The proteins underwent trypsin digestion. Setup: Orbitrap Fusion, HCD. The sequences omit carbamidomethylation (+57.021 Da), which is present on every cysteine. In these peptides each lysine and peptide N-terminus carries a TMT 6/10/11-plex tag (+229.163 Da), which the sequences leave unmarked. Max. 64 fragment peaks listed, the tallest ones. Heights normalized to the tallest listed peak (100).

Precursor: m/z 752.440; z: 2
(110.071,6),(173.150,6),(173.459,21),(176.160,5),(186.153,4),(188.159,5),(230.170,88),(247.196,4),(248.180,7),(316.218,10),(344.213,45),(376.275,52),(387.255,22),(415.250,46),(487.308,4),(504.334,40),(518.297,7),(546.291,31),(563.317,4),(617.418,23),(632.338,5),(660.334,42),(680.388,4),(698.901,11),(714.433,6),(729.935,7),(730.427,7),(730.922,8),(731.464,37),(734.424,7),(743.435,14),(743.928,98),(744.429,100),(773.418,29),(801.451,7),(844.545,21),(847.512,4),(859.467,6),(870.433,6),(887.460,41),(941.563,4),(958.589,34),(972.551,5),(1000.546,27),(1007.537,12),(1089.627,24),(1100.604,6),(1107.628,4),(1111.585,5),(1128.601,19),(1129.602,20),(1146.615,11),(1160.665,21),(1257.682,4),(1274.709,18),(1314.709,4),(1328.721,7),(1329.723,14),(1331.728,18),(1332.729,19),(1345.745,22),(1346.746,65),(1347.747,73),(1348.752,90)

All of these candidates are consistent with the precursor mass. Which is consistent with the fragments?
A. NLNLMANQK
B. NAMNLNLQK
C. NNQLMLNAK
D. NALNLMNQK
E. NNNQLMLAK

Answer: B

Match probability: 99%
Peak annotations:
- 230.170: tag ion
- 316.218: a1
- 344.213: b1
- 376.275: y1
- 387.255: a2
- 415.250: b2
- 487.308: y2-NH3
- 504.334: y2
- 518.297: a3
- 546.291: b3
- 617.418: y3
- 632.338: a4
- 660.334: b4
- 714.433: y4-NH3
- 731.464: y4
- 743.435: precursor-H2O 2+
- 743.928: precursor-NH3 2+
- 744.429: precursor-NH3 2+ isotope
- 773.418: b5
- 844.545: y5
- 859.467: a6
- 870.433: b6-NH3
- 887.460: b6
- 941.563: y6-NH3
- 958.589: y6
- 972.551: a7
- 1000.546: b7
- 1089.627: y7
- 1100.604: a8
- 1111.585: b8-NH3
- 1128.601: b8
- 1129.602: b8 isotope
- 1160.665: y8